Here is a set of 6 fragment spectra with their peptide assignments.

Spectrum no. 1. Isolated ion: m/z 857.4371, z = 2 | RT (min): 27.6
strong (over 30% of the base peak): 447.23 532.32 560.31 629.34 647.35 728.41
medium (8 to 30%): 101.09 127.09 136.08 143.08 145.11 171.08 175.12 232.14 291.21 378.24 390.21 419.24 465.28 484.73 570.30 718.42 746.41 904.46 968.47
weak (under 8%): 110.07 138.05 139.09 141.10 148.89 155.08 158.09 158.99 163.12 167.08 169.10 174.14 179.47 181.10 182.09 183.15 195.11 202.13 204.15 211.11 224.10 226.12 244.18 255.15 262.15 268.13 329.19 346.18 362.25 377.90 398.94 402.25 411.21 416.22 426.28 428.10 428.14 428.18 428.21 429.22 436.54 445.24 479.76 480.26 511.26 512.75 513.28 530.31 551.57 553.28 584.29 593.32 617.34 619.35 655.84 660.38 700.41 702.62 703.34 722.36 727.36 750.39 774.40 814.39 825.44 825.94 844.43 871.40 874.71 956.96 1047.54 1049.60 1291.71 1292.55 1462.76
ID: [iTRAQ4plex]-STGGISVPGPM[Oxidation]GPSGPR
Match probability: 0.99
Lower-ranked matches: none
Modifications: an iTRAQ 4-plex tag on the N-terminus and oxidation on M11 | Chemical formula: C69[13C]3H120N21[15N]O24S | Theoretical neutral mass: 1712.8638 Da | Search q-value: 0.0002 | From protein: Collagen alpha-1(I) chain (COL1A1, P02452)
Assignments:
175.12  y1+
329.19  y3+
416.22  y4+
513.28  y5+
570.30  y6+
814.39  y8+
871.40  y9+
968.47  y10+
484.73  y10++
232.14  b1+
390.21  b3+
447.23  b4+
560.31  b5+
647.35  b6+
746.41  b7+
158.09  y1-NH3+
255.15  y2-NH3+
553.28  y6-NH3+
750.39  y8-CH4SO+
904.46  y10-CH4SO+
429.22  b4-H2O+
629.34  b6-H2O+
728.41  b7-H2O+
204.15  a1+
419.24  a4+
532.32  a5+
619.35  a6+
718.42  a7+
825.44  precursor-CH4SO++
127.09  PG-CO internal
155.08  PG internal
145.11  cleaved tag
825.94  precursor-CH4SO++ iso1

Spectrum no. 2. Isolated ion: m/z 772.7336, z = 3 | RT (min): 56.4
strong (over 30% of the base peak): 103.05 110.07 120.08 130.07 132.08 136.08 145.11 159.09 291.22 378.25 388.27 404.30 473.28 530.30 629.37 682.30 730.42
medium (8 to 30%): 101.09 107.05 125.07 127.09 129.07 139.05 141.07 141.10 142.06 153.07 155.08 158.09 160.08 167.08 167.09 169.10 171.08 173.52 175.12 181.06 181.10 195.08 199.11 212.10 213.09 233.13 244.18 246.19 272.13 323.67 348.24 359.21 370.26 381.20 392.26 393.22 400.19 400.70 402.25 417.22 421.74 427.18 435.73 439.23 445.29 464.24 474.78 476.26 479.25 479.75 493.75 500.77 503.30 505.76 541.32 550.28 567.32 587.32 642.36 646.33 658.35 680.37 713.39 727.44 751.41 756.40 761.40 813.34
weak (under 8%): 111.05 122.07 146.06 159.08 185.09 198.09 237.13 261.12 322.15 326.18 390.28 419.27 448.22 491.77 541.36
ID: [iTRAQ4plex]-VDIDAPDVDVHGPDWHLK[iTRAQ4plex]
Match probability: 0.99
Lower-ranked matches: none
Modifications: an iTRAQ 4-plex tag on the N-terminus and an iTRAQ 4-plex tag on K18 | Chemical formula: C99[13C]6H158N26[15N]2O31 | Theoretical neutral mass: 2315.1790 Da | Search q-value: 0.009 | From protein: Neuroblast differentiation-associated protein AHNAK (AHNAK, Q09666)
Assignments:
291.22  y1+
404.30  y2+
541.36  y3+
727.44  y4+
421.74  y5++
244.18  b1+
359.21  b2+
587.32  b4+
658.35  b5+
110.07  imm. H
159.09  imm. W
145.11  cleaved tag

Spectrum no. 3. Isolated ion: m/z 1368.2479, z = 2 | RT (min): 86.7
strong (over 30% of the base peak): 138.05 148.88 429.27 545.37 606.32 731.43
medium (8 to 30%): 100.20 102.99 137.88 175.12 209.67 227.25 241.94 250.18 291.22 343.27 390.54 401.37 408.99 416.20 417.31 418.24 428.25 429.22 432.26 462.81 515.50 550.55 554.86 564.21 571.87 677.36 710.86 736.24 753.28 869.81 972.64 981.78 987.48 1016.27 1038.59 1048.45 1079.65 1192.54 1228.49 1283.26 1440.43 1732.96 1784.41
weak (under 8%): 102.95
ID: [iTRAQ4plex]-K[iTRAQ4plex]QADLEK[iTRAQ4plex]EELAEELASSLSGR
Match probability: 0.90
Lower-ranked matches: none
Modifications: an iTRAQ 4-plex tag on the N-terminus, an iTRAQ 4-plex tag on K1 and an iTRAQ 4-plex tag on K7 | Chemical formula: C108[13C]9H199N30[15N]3O41 | Theoretical neutral mass: 2734.4714 Da | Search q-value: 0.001 | From protein: Myosin-11 (MYH11, P35749)
Assignments:
175.12  y1+
432.26  y4+
606.32  y6+
677.36  y7+
417.31  b1+
545.37  b2+
731.43  b4+

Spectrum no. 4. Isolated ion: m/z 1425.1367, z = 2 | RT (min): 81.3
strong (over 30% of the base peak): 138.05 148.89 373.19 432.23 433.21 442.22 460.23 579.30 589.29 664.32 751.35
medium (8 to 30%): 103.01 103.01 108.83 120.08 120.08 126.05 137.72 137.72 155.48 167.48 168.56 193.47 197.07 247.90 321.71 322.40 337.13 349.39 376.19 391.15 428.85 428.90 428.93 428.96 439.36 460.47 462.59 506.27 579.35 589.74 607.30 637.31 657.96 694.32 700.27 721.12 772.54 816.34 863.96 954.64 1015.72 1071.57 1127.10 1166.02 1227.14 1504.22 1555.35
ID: [iTRAQ4plex]-GGGGSFGYSYGGGSGGGFSASSLGGGFGGGSR
Match probability: 0.90
Lower-ranked matches: none
Modifications: an iTRAQ 4-plex tag on the N-terminus | Chemical formula: C119[13C]3H173N36[15N]O43 | Theoretical neutral mass: 2848.2559 Da | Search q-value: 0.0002 | From protein: Keratin, type I cytoskeletal 9 (KRT9, P35527)
Assignments:
376.19  y4+
433.21  y5+
637.31  y7+
694.32  y8+
751.35  y9+
373.19  b4+
460.23  b5+
607.30  b6+
664.32  b7+
442.22  b5-H2O+
589.29  b6-H2O+
432.23  a5+
579.30  a6+
120.08  imm. F

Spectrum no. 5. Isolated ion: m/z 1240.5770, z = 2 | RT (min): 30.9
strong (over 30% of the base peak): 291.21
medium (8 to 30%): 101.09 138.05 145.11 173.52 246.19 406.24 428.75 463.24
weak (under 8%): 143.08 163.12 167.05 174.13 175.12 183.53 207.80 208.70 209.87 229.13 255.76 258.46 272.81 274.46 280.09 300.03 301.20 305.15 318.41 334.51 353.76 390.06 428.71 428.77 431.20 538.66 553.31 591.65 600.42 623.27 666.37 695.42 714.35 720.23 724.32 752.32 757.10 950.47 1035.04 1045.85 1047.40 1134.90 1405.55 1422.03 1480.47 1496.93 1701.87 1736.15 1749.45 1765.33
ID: [iTRAQ4plex]-GFNC[Carbamidomethyl]ESK[iTRAQ4plex]PEAEETC[Carbamidomethyl]FDK[iTRAQ4plex]
Match probability: 0.90
Lower-ranked matches: none
Modifications: an iTRAQ 4-plex tag on the N-terminus, carbamidomethylation on C4, an iTRAQ 4-plex tag on K7, carbamidomethylation on C14 and an iTRAQ 4-plex tag on K17 | Chemical formula: C97[13C]9H162N25[15N]3O36S2 | Theoretical neutral mass: 2479.1361 Da | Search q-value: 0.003 | From protein: Fibronectin (FN1, P02751)
Assignments:
291.21  y1+
406.24  y2+
553.31  y3+
463.24  b3+
623.27  b4+
752.32  b5+
174.13  a1+
724.32  a5+
145.11  cleaved tag

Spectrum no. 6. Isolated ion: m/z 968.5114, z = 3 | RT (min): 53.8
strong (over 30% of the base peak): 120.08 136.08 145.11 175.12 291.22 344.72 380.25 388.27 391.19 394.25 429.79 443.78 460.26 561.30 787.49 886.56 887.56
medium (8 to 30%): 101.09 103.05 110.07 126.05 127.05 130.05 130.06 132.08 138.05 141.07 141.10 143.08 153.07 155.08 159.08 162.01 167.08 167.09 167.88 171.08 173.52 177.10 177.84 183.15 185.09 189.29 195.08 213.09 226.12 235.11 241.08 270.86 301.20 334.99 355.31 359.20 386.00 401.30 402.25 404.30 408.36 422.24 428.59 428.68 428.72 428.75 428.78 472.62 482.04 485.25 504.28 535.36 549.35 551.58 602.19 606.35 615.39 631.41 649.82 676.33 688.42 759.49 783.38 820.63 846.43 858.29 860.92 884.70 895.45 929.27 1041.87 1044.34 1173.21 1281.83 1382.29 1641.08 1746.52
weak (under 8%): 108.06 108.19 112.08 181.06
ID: [iTRAQ4plex]-VDK[iTRAQ4plex]GVVPLAGTDGETTTQGLDGLSER
Match probability: 0.85
Lower-ranked matches: none
Modifications: an iTRAQ 4-plex tag on the N-terminus and an iTRAQ 4-plex tag on K3 | Chemical formula: C117[13C]6H207N33[15N]2O45 | Theoretical neutral mass: 2902.5127 Da | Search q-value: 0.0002 | From protein: Fructose-bisphosphate aldolase C (ALDOC, P09972)
Assignments:
175.12  y1+
391.19  y3+
504.28  y4+
561.30  y5+
676.33  y6+
846.43  y8+
359.20  b2+
631.41  b3+
688.42  b4+
344.72  b4++
787.49  b5+
394.25  b5++
886.56  b6+
443.78  b6++
759.49  a5+
145.11  cleaved tag
887.56  b6+ iso1

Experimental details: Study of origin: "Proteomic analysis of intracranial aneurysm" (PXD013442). Derived from Homo sapiens. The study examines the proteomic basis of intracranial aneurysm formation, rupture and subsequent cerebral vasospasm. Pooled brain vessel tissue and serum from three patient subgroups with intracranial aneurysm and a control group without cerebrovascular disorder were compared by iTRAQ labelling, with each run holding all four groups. The sample: material: brain vessel tissue; groups in itraq mix: control and three intracranial aneurysm subgroups (pooled). Protein digestion was performed with trypsin. Precursors were fragmented using HCD; instrument: LTQ Orbitrap.